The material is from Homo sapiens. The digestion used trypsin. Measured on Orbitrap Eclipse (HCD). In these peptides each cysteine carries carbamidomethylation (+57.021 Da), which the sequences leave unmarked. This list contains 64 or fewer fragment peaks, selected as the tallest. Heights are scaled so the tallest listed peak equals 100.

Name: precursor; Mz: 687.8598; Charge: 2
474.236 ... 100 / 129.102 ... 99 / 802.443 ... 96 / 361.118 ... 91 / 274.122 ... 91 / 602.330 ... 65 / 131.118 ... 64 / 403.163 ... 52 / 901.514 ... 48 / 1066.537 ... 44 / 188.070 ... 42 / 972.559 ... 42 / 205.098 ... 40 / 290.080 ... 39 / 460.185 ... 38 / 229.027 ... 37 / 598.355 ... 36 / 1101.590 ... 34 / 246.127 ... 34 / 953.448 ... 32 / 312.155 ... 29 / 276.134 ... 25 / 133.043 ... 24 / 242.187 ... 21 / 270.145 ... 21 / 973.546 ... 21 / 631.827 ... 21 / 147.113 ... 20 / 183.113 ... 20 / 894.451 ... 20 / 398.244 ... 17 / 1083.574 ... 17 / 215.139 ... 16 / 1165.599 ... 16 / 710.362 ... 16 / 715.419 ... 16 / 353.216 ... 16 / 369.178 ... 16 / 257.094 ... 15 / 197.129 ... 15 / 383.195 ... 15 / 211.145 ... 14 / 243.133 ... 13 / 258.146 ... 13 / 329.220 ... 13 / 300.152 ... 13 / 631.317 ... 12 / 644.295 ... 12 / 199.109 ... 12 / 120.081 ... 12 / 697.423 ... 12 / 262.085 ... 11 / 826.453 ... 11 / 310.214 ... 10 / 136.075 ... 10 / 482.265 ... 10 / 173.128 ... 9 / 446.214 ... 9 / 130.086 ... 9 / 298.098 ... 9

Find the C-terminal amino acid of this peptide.
Tryptophan [W].

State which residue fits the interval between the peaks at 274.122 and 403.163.
The peaks are 129.041 apart, matching glutamate (E) with residue mass 129.043.

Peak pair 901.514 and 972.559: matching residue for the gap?
Taking the difference yields 71.045, in agreement with alanine (A), residue mass 71.037.

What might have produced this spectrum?
ICEAVSLKPTAW
Probability: 0.99
Runners-up: nothing close

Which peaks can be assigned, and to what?
205.098,y1
276.134,y2
474.236,y4
602.330,y5
715.419,y6
802.443,y7
901.514,y8
972.559,y9
1101.590,y10
631.317,y11++
274.122,b2
403.163,b3
1083.574,y10-H2O
246.127,a2
258.146,int(AVS)
270.145,int(PTA)
329.220,int(SLK)
361.118,int(CEA)
460.185,int(CEAV)
133.043,immonium C(cam)

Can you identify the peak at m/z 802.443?
m/z 802.443 represents y7, namely the last 7 residues (SLKPTAW), charge 1+.

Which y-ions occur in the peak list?
y1, y2, y4, y5, y6, y7, y8, y9, y10 and y11.

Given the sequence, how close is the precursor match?
The mass error is +2.7 ppm, as the calculated m/z is 687.8579.

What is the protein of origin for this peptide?
Protein kinase C epsilon type (PRKCE, Q02156), residues 12 to 23.